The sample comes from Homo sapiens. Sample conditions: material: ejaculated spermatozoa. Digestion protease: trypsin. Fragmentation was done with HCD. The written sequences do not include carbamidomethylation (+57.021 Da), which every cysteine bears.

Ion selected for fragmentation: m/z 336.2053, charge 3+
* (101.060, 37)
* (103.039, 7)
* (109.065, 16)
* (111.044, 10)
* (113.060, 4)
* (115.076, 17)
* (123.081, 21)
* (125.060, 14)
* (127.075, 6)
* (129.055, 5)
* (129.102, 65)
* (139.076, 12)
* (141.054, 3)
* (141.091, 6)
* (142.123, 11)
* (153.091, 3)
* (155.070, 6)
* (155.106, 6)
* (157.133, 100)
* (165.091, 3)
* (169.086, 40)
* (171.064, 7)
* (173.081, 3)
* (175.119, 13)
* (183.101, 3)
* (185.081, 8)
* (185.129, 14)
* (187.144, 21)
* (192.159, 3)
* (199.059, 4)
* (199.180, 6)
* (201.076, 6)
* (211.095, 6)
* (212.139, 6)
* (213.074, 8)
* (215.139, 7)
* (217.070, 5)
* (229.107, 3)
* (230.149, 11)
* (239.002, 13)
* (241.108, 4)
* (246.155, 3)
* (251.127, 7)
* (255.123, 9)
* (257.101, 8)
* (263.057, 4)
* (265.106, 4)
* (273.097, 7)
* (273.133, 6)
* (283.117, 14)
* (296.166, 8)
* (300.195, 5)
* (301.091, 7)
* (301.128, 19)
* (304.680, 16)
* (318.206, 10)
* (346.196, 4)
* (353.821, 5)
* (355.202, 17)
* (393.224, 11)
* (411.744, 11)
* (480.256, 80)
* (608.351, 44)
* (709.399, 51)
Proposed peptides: {"AIITKSFAR": "99%"}
Theoretical neutral mass: 1005.5971 Da; Protein match: Aconitate hydratase, mitochondrial (ACO2, Q99798); Residues: 685-693; Measured neutral mass: 1005.594 Da
Interpreted peaks: 157.133 = a2, 480.256 = y4, 709.399 = y6, 608.351 = y5, 187.144 = internal IT-CO, 355.202 = y6++, 304.680 = y5++, 185.129 = b2, 175.119 = y1, 393.224 = y3, 230.149 = internal TK, 411.744 = y7++, 296.166 = y5-NH3++, 215.139 = internal IT, 212.139 = internal TK-H2O, 346.196 = y6-H2O++, 246.155 = y2